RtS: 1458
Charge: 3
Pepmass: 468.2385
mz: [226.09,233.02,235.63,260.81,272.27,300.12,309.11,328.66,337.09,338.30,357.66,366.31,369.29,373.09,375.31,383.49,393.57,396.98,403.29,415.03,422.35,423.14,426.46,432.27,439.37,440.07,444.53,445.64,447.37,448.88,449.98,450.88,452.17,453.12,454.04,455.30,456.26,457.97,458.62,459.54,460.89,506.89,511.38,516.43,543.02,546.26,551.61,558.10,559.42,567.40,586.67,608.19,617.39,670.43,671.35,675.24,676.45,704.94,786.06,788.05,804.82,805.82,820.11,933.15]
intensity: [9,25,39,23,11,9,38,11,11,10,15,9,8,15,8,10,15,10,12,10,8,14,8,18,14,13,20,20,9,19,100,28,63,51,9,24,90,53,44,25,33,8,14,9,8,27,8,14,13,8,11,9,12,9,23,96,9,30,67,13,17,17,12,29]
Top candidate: KNAEDIDFPTPR
Confidence: 0.99
Other candidates: none
Mods: none
Intensity explained: 20%
Source protein: Glycosyl transferase family 1 (C8U37_10243, A0A2T5IQ76)
Protein positions: 242-253
Species: Trichococcus patagoniensis
Peaks accounted for:
  373.09 y3 +TPR
  235.63 y4++ +P
  309.11 y5++ +F
  423.14 y7++ +ID
  558.10 b5
  786.06 b7 +ID
  393.57 b7++
  933.15 b8 +F
  457.97 b8-H2O++

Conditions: Species sampled: Trichococcus patagoniensis. Experimental condition: strain: DSM 18806T; material: cells; treatment: growth at 30 °C; extract: French press lysate, in-gel tryptic digest; fraction: gel slice c. The digesting enzyme was trypsin. For these measurements the instrument was LTQ Orbitrap and fragmentation was done by CID. Fragment tolerance: 0.5 m/z.